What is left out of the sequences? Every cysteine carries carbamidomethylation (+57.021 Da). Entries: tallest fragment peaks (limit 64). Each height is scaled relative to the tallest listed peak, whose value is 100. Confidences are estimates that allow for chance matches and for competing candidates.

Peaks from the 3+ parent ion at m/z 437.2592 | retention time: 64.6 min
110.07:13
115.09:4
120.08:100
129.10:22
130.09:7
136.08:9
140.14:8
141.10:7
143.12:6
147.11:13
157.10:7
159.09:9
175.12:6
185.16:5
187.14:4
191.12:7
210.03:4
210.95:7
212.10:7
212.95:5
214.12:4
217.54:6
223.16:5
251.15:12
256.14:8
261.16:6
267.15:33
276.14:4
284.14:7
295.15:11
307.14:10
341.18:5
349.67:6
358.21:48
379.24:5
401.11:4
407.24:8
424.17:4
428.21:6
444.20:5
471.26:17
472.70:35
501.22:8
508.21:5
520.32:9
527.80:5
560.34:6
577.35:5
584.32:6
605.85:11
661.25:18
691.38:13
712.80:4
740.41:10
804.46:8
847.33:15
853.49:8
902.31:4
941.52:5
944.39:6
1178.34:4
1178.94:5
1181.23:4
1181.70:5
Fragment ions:
358.21	y3
129.10	a2
471.26	y8^2
691.38	y6
110.07	immonium H
147.11	y1
605.85	y11^2
136.08	immonium Y
407.24	int(GVIH)
804.46	y7
157.10	b2
130.09	y1-NH3
261.16	y2
341.18	y3-NH3
941.52	y8
527.80	y9^2
Matches:
1. VGVIHIGYIPNK 0.99
Chemical formula: C62H100N16O15
Calculated monoisotopic mass: 1308.7554 Da
Precursor error: +0.3 ppm
Bonds covered: 9 of 11
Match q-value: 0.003
Source protein: GTP cyclohydrolase 1 (A0A0F7SKT5)
Precursor neutral mass: 1308.756 Da
Specificity: one end was not made by the enzyme
Order not shown by the fragments: G7-I9

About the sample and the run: The biological source of the sample is Phaffia rhodozyma. Sample conditions: strain: CBS 6938; material: cells; time: 12 h culture; extract: K-ε-GG ubiquitin remnant peptide enrichment. The digest was prepared with trypsin. Precursors were fragmented using HCD; instrument: Q Exactive HF-X.